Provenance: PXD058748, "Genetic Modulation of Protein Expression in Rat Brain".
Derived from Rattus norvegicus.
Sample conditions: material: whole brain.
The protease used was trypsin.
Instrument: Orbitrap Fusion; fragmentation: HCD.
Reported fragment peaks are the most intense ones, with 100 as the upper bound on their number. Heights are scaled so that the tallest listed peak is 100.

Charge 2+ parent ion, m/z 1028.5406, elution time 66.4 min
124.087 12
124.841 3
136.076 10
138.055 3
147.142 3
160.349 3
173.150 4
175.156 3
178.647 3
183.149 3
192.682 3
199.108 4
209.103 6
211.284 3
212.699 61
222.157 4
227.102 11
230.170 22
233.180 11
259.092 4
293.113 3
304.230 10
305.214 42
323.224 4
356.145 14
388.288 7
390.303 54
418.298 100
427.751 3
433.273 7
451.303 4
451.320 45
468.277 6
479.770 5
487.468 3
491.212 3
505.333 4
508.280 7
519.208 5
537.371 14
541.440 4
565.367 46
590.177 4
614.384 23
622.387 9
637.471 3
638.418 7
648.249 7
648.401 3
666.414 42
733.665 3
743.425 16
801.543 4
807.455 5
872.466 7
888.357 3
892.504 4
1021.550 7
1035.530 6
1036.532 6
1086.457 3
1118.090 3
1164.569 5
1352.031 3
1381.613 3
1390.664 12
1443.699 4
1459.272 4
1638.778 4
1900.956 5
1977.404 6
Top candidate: [TMTpro]-LFTPEEYEEYK[TMTpro] [99%]
Formula: C84[13C]14H144N14[15N]4O29
Theoretical neutral mass: 2055.0698 Da
Backbone bonds with an ion: 9 of 10
Protein match: Protein FAM221A (Fam221a, Q4V8D7)
Species: Rattus norvegicus
Observed mass: 2055.067 Da
Residues whose order the peaks leave open: P4-E5
Explained peaks: 136.076: immonium Y, 199.108: TP internal, 227.102: PE internal, 259.092: EE internal, 293.113: EY internal, 305.214: cleaved tag, 356.145: PEE internal, 390.303: a1, 418.298: b1, 451.320: y1, 519.208: PEEY internal, 537.371: a2, 565.367: b2, 614.384: y2, 638.418: a3, 648.249: PEEYE internal, 648.401: b3-H2O, 666.414: b3, 743.425: y3, 872.466: y4, 892.504: b5, 1021.550: b6, 1035.530: y5, 1036.532: y5 13C, 1164.569: y6, 1390.664: y8, 1638.778: y10